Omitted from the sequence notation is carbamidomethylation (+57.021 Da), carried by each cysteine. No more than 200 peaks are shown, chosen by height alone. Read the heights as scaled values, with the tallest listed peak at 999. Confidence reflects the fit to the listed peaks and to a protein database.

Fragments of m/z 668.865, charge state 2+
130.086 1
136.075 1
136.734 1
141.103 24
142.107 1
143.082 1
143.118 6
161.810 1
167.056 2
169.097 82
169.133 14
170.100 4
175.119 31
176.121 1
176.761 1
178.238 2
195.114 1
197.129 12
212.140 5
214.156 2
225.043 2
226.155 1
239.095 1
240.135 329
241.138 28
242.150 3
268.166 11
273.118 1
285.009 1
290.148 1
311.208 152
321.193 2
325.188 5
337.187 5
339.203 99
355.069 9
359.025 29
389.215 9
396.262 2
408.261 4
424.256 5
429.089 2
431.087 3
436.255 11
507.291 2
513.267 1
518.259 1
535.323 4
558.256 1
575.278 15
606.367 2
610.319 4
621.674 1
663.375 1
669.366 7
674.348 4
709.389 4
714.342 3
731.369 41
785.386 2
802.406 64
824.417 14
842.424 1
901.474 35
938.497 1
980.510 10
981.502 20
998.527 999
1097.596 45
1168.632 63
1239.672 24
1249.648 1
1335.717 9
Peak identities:
mz,ion
175.12,y1+
290.15,y2+
389.22,y3+
518.26,y4+
575.28,y5+
674.35,y6+
731.37,y7+
802.41,y8+
901.47,y9+
998.53,y10+
1097.60,y11+
1168.63,y12+
1239.67,y13+
169.10,b2+
240.14,b3+
339.20,b4+
436.26,b5+
535.32,b6+
606.37,b7+
273.12,y2-NH3+
558.26,y5-NH3+
714.34,y7-NH3+
785.39,y8-NH3+
980.51,y10-H2O+
981.50,y10-NH3+
321.19,b4-H2O+
141.10,a2+
212.14,a3+
311.21,a4+
408.26,a5+
143.08,int. AA
169.13,int. VP-CO
197.13,int. VP
242.15,int. AAV
268.17,int. AVP
325.19,int. PVAG
424.26,int. PVAGV
142.11,a2+ isotope
170.10,b2+ isotope
176.12,y1+ isotope
241.14,b3+ isotope
Peptide candidates: {"PAAVPVAGVGEVDR": 0.99}
Mods: none | Chemical formula: C58H97N17O19 | Theoretical neutral mass: 1335.7147 Da | Bonds covered: 13 of 13 | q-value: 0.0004 | Measured neutral mass: 1335.715 Da

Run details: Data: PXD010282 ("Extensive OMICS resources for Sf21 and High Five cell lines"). Species in the dataset: Spodoptera frugiperda and Trichoplusia ni. Sample conditions: strain: High Five; material: cells; extract: tryptic peptides, high pH reversed-phase prefractionated; method: MaxQuant Andromeda peak list, HCD FTMS. Digestion was done with trypsin. These are deconvoluted peaks, so an ion of higher charge, the precursor included, can appear at its 1+ m/z.